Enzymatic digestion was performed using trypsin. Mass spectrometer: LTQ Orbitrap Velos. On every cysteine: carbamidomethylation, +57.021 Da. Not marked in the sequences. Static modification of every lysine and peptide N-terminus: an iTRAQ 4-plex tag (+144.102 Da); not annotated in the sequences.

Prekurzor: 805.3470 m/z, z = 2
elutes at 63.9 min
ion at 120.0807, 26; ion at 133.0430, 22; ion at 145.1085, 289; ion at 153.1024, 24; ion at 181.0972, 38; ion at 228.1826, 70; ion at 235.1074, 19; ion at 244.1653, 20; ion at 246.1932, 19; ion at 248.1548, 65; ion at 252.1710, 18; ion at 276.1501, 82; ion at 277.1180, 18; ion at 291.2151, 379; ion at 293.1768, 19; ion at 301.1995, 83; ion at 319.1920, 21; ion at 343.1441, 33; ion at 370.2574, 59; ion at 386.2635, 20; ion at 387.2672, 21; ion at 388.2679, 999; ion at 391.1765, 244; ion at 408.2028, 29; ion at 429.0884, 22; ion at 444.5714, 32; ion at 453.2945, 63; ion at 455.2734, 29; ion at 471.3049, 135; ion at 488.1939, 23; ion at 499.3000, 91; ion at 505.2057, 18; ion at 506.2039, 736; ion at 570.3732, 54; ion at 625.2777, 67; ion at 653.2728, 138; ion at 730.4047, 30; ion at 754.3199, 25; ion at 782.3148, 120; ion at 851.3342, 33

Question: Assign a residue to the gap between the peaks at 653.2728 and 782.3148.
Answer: Between the peaks lies a gap of 129.0420, matching glutamate (E), for which the residue mass is 129.0426.

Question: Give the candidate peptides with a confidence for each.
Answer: MDDFECVT(+79.97)PK
ID confidence: 99%
Next best: none close

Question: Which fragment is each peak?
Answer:
imm(F) 120.0807
imm(C(cam)) 133.0430
tag ion 145.1085
a1 248.1548
b1 276.1501
FE internal 277.1180
y1 291.2151
y2-18 370.2574
y2 388.2679
b2 391.1765
y3-98 471.3049
b3-18 488.1939
b3 506.2039
y4-98 570.3732
a4 625.2777
b4 653.2728
y5-98 730.4047
a5 754.3199
b5 782.3148

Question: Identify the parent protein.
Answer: Spindle and kinetochore-associated protein 3 (SKA3, Q8IX90), residues 210 to 219.

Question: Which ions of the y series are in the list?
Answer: y1 and y2.